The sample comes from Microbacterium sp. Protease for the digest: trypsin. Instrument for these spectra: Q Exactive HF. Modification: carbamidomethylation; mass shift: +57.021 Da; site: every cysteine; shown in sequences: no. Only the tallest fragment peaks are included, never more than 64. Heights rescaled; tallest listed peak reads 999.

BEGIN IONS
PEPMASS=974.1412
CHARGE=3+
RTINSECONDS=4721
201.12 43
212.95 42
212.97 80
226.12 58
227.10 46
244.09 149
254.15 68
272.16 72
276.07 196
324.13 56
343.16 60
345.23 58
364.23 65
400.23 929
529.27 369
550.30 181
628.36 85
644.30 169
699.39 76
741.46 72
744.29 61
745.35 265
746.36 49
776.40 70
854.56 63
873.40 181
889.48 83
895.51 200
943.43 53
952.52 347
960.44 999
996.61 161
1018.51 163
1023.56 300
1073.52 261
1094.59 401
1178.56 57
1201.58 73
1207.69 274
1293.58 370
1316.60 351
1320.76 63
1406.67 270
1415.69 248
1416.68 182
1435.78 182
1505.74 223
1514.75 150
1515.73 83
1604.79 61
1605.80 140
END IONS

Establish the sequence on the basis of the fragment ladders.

A neutral mass of 2919.402 Da follows from the precursor at m/z 974.1412 with charge 3+.

y series from the C-terminal end, starting value H2O + H+ (19.018):
y? 400.23: +381.21 = a stretch of undetermined residues
y? 529.27: +129.04 = E
y? 644.30: +115.03 = D
y? 745.35: +101.05 = T
y? 873.40: +128.05 = Q
y? 960.44: +87.04 = S
y? 1073.52: +113.08 = L/I
y? 1201.58: +128.06 = Q
y? 1316.60: +115.02 = D
y? 1514.75: +198.15 = possibly V + V
MH+ minus the last y ion: 1405.66 = a stretch of undetermined residues

b fragments, read from the N-terminus, starting with one proton (1.007):
b? 364.23: +363.22 = a stretch of undetermined residues
b? 550.30: +186.07 = perhaps W, or A + D, or E + G (order unknown)
b? 776.40: +226.10 = perhaps E + P (order unknown)
b? 889.48: +113.08 = L/I
b? 1018.51: +129.03 = E
b? 1178.56: +160.05 = C(+57.02)
b? 1293.58: +115.02 = D
b? 1406.67: +113.09 = L/I
b? 1505.74: +99.07 = V

Across the two ladders, b 1505.74 to the complement of y 1316.60: 99.08 = V

So far the sequence reads [363.22][186.07][226.10]LECDLVVDQLSQTDE[381.21], with masses in place of the unread parts. Mass does not tell L from I, so L stands for either.

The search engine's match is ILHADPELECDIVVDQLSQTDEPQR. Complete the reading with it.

The gap of 363.22 is ILH, calculated 363.227.
The gap of 186.07 is AD, calculated 186.064.
The gap of 226.10 is PE, calculated 226.095.
The gap of 381.21 is PQR, calculated 381.212.
The peptide's calculated mass is 2919.392 Da.

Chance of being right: 99%
Annotation: internal-LS 201.12 | internal-PQ 226.12 | internal-PE 227.10 | internal-DQ 244.09 | internal-CD 276.07 | internal-HAD 324.13 | internal-VDQ 343.16 | b3 364.23 | y3 400.23 | y4 529.27 | b5 550.30 | y5 644.30 | internal-PELECD 744.29 | y6 745.35 | b7 776.40 | y7 873.40 | b8 889.48 | y8-NH3 943.43 | y8 960.44 | b9 1018.51 | y9 1073.52 | b10 1178.56 | y10 1201.58 | b11 1293.58 | y11 1316.60 | b12 1406.67 | y12 1415.69 | b13 1505.74 | y13 1514.75 | b14 1604.79